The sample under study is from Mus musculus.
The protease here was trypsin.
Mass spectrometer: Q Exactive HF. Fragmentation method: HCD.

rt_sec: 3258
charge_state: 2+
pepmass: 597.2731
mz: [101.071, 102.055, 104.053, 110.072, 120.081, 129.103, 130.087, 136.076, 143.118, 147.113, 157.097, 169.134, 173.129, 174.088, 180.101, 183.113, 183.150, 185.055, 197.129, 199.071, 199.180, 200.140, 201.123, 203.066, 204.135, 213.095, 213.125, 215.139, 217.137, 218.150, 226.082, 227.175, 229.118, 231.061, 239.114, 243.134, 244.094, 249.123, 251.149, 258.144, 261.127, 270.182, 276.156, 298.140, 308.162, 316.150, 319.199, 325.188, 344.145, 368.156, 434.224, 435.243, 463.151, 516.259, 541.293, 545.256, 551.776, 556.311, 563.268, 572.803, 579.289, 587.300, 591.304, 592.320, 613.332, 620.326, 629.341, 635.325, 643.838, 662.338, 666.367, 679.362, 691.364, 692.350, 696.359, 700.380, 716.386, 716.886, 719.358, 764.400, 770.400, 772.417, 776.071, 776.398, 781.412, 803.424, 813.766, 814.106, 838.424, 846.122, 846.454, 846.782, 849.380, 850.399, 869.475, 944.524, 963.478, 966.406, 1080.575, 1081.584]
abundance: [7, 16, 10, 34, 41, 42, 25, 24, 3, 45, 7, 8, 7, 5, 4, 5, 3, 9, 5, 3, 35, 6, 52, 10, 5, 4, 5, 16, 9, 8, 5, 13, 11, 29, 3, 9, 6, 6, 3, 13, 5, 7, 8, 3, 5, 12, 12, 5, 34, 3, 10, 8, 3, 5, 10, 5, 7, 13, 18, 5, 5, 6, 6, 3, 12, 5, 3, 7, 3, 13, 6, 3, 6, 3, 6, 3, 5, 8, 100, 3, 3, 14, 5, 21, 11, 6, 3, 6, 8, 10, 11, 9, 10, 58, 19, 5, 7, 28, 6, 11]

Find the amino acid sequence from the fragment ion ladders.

The precursor, m/z 597.2731 with charge state 2+, has neutral mass 1192.532 Da.

With water plus a proton (19.018) as the starting point, the y ladder from the C-terminus reads:
y1 147.113: +128.095 = K
y2 218.150: +71.037 = A
y3 319.199: +101.049 = T
y4 434.224: +115.025 = D
y5 563.268: +129.044 = E
y6 662.338: +99.070 = V
y7 719.358: +57.020 = G
y8 850.399: +131.041 = M
y9 963.478: +113.079 = L/I
Last y ion to MH+: 230.06 = a gap consistent with D + D

b series, N-terminal end first, starting from the mass of a proton (1.007):
b2 231.061: +230.054 = a gap consistent with D + D
b3 344.145: +113.084 = L/I

So far the sequence reads [230.054]LMGVEDTAK, with masses in place of the unread parts. I and L are not distinguished.

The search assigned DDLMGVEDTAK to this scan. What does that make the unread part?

DD accounts for the 230.054 gap (calc. 230.054).
Whole peptide: calculated 1192.528 Da, measured 1192.532.

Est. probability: 99%
Fragment assignments:
719.358  y7
850.399  y8
201.123  y2-NH3
147.113  y1
129.103  y1-H2O
344.145  b3
231.061  b2
130.087  y1-NH3
563.268  y5
102.055  imm(E)
662.338  y6
319.199  y3
316.150  a3
104.053  imm(M)
434.224  y4
203.066  a2
218.150  y2
963.478  y9
200.140  y2-H2O
545.256  y5-H2O